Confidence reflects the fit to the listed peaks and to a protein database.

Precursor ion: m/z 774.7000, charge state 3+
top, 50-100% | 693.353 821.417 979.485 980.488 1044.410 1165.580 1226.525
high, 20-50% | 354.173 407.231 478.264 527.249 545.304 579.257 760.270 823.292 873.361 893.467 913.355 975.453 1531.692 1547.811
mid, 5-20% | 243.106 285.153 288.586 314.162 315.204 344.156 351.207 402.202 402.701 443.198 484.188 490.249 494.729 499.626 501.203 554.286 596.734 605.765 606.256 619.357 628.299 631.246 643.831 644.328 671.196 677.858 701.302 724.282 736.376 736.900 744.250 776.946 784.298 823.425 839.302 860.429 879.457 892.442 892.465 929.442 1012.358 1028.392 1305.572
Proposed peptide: NQNC[Carbamidomethyl]NELGNISVSAQGGTAPYK (confidence 0.99)
Modifications: carbamidomethylation on C4
Elemental formula: C95H152N30O36S
Monoisotopic mass: 2321.0706 Da
Matched intensity: 51%
Bond coverage: 11 of 21
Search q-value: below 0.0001
Taxon: Flavobacterium johnsoniae
Observed mass: 2321.078 Da
Residues whose order the peaks leave open: N1-Q2, N3-E6, G8-N9, S11-V12, G16-T18, P20-K22
Annotation: b2 = 243.106 | LGN internal = 285.153 | SAQG internal = 344.156 | y8-H2O 2+ = 402.202 | y8-NH3 2+ = 402.701 | y3 = 407.231 | y4 = 478.264 | y10 2+ = 490.249 | y7 = 693.353 | b6 = 760.270 | y8 = 821.417 | b7 = 873.361 | y9 = 892.442 | b8-NH3 = 913.355 | y10 = 979.485 | y10 isotope = 980.488 | b9 = 1044.410 | y12 = 1165.580 | b11-H2O = 1226.525

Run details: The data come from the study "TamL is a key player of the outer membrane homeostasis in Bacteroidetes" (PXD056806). The biological material was derived from Flavobacterium johnsoniae. Sample details: medium: CYE medium. Protease for the digest: trypsin. These spectra were measured on timsTOF Pro.